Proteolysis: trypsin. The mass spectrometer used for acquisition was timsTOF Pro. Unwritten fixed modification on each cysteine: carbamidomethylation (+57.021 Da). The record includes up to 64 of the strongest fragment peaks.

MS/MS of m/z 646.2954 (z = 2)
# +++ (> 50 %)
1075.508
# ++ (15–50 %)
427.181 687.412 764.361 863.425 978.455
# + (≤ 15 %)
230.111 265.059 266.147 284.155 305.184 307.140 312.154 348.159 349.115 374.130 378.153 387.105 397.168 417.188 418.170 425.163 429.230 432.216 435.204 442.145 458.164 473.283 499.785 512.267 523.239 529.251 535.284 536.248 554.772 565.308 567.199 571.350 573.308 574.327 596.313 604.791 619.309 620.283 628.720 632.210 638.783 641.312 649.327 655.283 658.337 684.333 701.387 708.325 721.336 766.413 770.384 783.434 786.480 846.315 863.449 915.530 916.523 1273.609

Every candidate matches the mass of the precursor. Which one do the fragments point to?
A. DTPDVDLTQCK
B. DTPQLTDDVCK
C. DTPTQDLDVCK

A = DTPDVDLTQCK. Matches among the b and y ions: 9 for A, 3 for B and 3 for C.

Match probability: 99%
Labelled peaks: 1075.508 -> y9+; 764.361 -> y6+; 863.425 -> y7+; 978.455 -> y8+; 427.181 -> int. PDVD; 649.327 -> y5+; 307.140 -> y2+; 529.251 -> y9-H2O++; 536.248 -> y4+; 418.170 -> y3-NH3+; 417.188 -> y3-H2O+; 312.154 -> int. PDV; 435.204 -> y3+; 432.216 -> y7++; 429.230 -> int. VDLT; 230.111 -> int. TQ; 641.312 -> int. PDVDLT
Probably co-isolated: ETM(+15.99)EVLTGQIR, 2+, precursor 646.83. Ions: 473.283 -> y4+; 574.327 -> y5+; 687.412 -> y6+; 786.480 -> y7+